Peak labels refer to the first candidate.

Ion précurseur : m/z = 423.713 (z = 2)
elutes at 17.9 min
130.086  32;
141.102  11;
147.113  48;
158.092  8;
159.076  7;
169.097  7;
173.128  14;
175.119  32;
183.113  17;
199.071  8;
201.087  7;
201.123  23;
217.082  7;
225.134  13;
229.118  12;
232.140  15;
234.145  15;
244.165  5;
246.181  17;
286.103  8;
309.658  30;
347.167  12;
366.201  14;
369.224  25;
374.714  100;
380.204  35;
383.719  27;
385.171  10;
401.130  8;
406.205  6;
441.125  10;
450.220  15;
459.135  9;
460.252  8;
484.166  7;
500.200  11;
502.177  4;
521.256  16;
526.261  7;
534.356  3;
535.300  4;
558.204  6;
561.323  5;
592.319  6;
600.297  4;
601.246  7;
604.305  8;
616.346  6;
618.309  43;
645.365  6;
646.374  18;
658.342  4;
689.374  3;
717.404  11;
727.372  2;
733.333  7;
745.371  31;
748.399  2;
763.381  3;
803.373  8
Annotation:
147.113	y1 +K
234.145	y2 +S
450.220	y4 +SE
521.256	y5 +A
618.309	y6 +P
309.658	y6^2+
733.333	y7 +D
229.118	b2 +ID
130.086	y1-NH3
600.297	y6-H2O
201.123	a2
385.171	int(PASE)
Candidate peptides:
  IDPASESK, confident
Elemental formula: C35H59N9O15 | Calculated mass: 845.4131 Da | Intensity explained: 30% | Cleavages seen: 6 of 7 | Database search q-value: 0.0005 | Protein: Forkhead box protein K2 (Foxk2, Q3UCQ1) | Protein's organism: Mus musculus | Neutral mass: 845.411 Da | Order taken from the database: S5-E6

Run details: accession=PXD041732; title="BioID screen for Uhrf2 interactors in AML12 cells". The sample under study is from Mus musculus. Experimental condition: strain: AML12; material: hepatocyte cell line cells; genotype: doxycycline-inducible Uhrf2-BioID; treatment: doxycycline + MG-132; dose: doxycycline 10 ug/ml, MG-132 5 uM; medium: DMEM, 10% FBS, 1% penicillin/streptomycin, 50 uM biotin; extract: streptavidin pull-down of biotinylated proteins. The digest was prepared with trypsin. MS/MS acquired on Q Exactive HF.